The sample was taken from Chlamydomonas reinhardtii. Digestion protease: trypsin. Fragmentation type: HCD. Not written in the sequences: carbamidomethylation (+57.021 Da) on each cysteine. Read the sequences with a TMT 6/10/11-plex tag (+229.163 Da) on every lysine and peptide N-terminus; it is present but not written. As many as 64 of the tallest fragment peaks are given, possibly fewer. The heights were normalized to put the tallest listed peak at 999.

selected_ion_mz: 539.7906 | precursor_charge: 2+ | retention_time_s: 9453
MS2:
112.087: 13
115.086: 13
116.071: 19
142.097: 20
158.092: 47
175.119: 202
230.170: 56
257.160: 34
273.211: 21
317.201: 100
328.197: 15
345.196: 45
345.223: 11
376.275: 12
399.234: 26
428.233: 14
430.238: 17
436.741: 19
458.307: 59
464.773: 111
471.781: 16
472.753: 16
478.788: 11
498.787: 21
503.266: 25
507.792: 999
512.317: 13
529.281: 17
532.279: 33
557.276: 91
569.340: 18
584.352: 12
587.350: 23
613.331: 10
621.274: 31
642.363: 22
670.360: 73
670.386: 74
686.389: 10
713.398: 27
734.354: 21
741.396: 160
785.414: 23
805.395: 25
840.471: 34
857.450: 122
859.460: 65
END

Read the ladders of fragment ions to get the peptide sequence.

The precursor m/z of 539.7906 at charge 2+ translates to a neutral mass of 1077.567 Da.

y-ion series, C-terminus onward, starting at 19.018 (water plus a proton):
y1 175.119: +156.101 = R
y3 345.223: +170.104 = a gap that fits A + V, or G + L/I (order open)
y4 458.307: +113.084 = L/I
y5 587.350: +129.043 = E
Final y -> MH+: 491.22 = a gap that fits D + M(+15.99), or M + M, after taking off the terminal +229.16 (order open)

The b ions, taken from the N-terminus, build up from a proton (1.007):
b1 345.196: +344.189 = D with the terminal +229.16
b3 621.274: +276.078 = a gap that fits E + M(+15.99) (order open)
b4 734.354: +113.080 = L/I
b5 805.395: +71.041 = A
From the last b ion up to MH+ less water: 255.17 = a gap that fits R + V (order open)

b 345.196 plus y 587.350 differs from the neutral mass plus two protons by 147.04 = M(+15.99)
b 805.395 plus y 175.119 differs from the neutral mass plus two protons by 99.07 = V

The peptide that matches is DM[+15.9949]ELAVR, with a calculated mass of 1077.569 Da. The steps do not tell L from I, so the letters chosen there are not shown by the ladders.

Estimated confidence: 99%
Fragment annotation: immonium R-NH3 (112.09), y1-NH3 (158.09), y1 (175.12), whole tag (230.17), y2-NH3 (257.16), a1 (317.20), y3-NH3 (328.20), b1 (345.20), y3 (345.22), b2-CH4SO (428.23), y4 (458.31), precursor-CH4SO²⁺ (507.79), b3-CH4SO (557.28), y5-H2O (569.34), y5 (587.35), b3 (621.27), b4-CH4SO (670.36), y6-CH4SO (670.39), b4 (734.35), b5-CH4SO (741.40), b5 (805.40)